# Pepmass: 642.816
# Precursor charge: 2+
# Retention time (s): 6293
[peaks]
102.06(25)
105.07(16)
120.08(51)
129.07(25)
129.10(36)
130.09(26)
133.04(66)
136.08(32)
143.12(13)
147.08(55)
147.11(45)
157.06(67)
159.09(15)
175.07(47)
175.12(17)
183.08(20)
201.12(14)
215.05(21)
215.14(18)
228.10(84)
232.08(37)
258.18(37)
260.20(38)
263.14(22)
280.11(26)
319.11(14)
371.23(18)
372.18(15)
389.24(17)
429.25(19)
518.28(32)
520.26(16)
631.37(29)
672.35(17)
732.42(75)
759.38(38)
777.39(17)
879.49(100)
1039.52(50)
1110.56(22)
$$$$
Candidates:
- SSAC(cam)FTLQ(deam)ELK, confident
Elemental formula: C55H89N13O20S; Monoisotopic mass: 1283.6068 Da; Bonds covered: 9 of 10; Source protein: Ran GTPase-activating protein 1 (RANGAP1, P46060); Observed mass: 1283.617 Da; Order not fixed by the main ion series: none
Matched peaks: {"y1": 147.11, "y2": 260.20, "y3": 389.24, "y4": 518.28, "y5": 631.37, "y6": 732.42, "y7": 879.49, "y8": 1039.52, "y8++": 520.26, "y9": 1110.56, "b2": 175.07, "y1-H2O": 129.10, "y1-NH3": 130.09, "y3-H2O": 371.23, "b2-H2O": 157.06, "b3-H2O": 228.10, "a2": 147.08, "internal TL": 215.14, "internal AC(cam)": 232.08, "internal SAC(cam)": 319.11, "internal LQ(deam)E": 372.18, "E immonium": 102.06, "F immonium": 120.08, "C(cam) immonium": 133.04}

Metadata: The material is from Homo sapiens. The protein sample was treated with trypsin for digestion. Fragment ions were generated by HCD.